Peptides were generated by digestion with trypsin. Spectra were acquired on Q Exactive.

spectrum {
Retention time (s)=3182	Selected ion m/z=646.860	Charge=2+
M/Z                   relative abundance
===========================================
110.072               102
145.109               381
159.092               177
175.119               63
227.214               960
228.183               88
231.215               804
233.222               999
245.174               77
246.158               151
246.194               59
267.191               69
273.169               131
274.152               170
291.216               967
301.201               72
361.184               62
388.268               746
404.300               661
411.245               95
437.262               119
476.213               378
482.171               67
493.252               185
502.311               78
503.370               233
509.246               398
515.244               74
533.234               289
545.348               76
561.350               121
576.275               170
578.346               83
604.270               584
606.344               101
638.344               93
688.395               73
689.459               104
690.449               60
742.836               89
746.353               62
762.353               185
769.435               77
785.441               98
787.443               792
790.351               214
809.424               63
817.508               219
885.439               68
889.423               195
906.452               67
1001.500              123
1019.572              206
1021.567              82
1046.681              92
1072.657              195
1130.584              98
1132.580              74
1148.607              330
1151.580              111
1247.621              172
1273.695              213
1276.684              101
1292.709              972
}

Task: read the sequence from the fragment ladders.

The neutral mass of the precursor (m/z 646.860, 2+) is 1291.705 Da.

y-ion series, C-terminus onward, starting at 19.018 (water plus a proton):
y1 291.216: +272.198 = K(+144.10)
y2 404.300: +113.084 = L/I
y3 503.370: +99.070 = V
y(n) 817.508: +314.138 = a gap consistent with Q + W
y(n) 1019.572: +202.064 = a gap consistent with A + M, or D + S
Final y -> MH+: 273.14 = E with the terminal +144.10

b ladder, starting at 1.007 for a proton, read from the N-terminus:
b1 274.152: +273.145 = E with the terminal +144.10
b2 361.184: +87.032 = S
b3 476.213: +115.029 = D
b4 533.234: +57.021 = G
b5 604.270: +71.036 = A
b6 790.351: +186.081 = W
b7 889.423: +99.072 = V
The gap from the last b ion to the whole peptide (MH+, less water) is 385.28, which corresponds to a gap consistent with K(+144.10) + L/I

Matched to [iTRAQ4plex]-ESDGAWVLK[iTRAQ4plex], 1291.702 Da calc. Telling L from I takes more than these masses.

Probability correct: 0.99
Labelled peaks:
y1 291.216
y2 404.300
y3 503.370
y6 817.508
y8 1019.572
b1 274.152
b2 361.184
b3 476.213
b4 533.234
b5 604.270
b6 790.351
b7 889.423
a1 246.158
a5 576.275
a6 762.353
precursor-NH3^2+ 638.344
precursor 1292.709
immonium W 159.092
tag ion 145.109